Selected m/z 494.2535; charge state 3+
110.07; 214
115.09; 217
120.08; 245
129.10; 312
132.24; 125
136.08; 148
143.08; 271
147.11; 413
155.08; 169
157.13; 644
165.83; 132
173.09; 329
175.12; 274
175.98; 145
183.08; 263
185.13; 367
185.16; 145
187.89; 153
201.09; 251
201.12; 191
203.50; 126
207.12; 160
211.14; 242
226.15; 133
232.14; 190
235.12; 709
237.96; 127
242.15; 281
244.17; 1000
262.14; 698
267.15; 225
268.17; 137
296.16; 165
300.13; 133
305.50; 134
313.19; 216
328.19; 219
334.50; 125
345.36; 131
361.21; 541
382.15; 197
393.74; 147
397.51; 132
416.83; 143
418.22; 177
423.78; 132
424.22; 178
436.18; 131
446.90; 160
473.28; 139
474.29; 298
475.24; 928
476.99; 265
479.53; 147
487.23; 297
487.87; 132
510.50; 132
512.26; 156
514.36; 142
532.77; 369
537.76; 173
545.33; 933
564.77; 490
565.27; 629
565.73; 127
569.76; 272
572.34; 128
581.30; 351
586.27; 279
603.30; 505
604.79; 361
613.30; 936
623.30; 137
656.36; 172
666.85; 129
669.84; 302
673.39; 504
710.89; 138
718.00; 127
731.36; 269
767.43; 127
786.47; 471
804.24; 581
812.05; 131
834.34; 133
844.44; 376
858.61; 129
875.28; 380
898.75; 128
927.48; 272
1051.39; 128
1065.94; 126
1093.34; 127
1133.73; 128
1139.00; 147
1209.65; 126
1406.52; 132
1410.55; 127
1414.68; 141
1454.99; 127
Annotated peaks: 613.30 = y10(2+); 475.24 = y4; 565.27 = y9(2+)+i; 603.30 = y5; 564.77 = y9(2+); 844.44 = y7; 532.77 = y9-64(2+); 604.79 = y10-17(2+); 581.30 = y10-64(2+); 669.84 = y11(2+); 586.27 = y5-17; 175.12 = y1; 927.48 = y8-64; 143.08 = b2; 731.36 = y6; 115.09 = a2; 110.07 = Imm-H; 382.15 = int(PHM(ox)); 232.14 = y2; 418.22 = y3; 446.90 = y11(3+); 623.30 = int(PHM(ox)LQ)
Candidate: AALPHM(ox)LQQGWGR
Est. probability: 99%
Modified residues: oxidation on M6
Formula: C65H101N21O17S
Calculated monoisotopic mass: 1479.7405 Da
Share of listed intensity explained: 30%
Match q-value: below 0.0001
From protein: 3-oxoacyl-[acyl-carrier-protein] reductase (CHLRE_12g495850v5, A8JDL8)
Position in protein: 130-142
Measured neutral mass: 1479.739 Da
Order taken from the database: H5-M6

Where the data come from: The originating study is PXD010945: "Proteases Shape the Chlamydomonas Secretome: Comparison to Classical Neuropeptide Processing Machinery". Sample origin: Chlamydomonas reinhardtii. Sample details: material: soluble secretome of mating gametes; extract: SDS-PAGE gel slice, tryptic digest. Cleavage enzyme: trypsin. Tandem mass spectra were obtained on Orbitrap Fusion.